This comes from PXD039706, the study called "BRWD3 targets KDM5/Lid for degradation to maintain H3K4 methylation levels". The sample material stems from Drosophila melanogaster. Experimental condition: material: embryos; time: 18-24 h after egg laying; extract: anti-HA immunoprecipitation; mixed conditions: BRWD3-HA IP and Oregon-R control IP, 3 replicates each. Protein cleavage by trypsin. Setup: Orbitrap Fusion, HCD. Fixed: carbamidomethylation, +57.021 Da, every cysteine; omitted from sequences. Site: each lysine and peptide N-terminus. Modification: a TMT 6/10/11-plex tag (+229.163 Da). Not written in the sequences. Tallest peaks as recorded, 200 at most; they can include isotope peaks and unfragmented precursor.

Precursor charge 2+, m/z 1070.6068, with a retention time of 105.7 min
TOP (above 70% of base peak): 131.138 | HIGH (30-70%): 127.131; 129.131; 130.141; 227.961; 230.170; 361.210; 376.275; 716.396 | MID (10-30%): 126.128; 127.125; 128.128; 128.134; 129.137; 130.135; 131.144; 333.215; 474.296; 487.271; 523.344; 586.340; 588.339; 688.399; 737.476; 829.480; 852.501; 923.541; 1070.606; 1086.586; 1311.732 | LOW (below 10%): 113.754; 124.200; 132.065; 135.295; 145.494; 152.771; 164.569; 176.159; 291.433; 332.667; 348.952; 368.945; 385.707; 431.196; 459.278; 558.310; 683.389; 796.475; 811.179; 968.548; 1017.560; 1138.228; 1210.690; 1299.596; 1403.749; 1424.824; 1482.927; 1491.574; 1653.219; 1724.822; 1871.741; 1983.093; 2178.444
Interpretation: MLNQITSSLADTLFK
Chance of being right: 0.99
Lower-ranked matches: none in contention
Precursor error: -1.2 ppm | Share of listed intensity explained: 75% | Precursor neutral mass: 2139.199 Da | Order not shown by the fragments: S8-L9, T12-L13
Matched peaks:
tag reporter 126.128
tag reporter 127.125
tag reporter 127.131
tag reporter 128.128
tag reporter 128.134
tag reporter 129.131
tag reporter 129.137
tag reporter 130.135
tag reporter 130.141
tag reporter 131.138
tag reporter 131.144
tag ion 230.170
a1 333.215
b1 361.210
y1 376.275
b2 474.296
y2 523.344
b3 588.339
a4 688.399
b4 716.396
y4 737.476
b5 829.480
y5 852.501
y6 923.541
b7 1017.560
prec++ 1070.606
b8-H2O 1086.586
y9 1210.690
y10 1311.732
b11 1403.749
y11 1424.824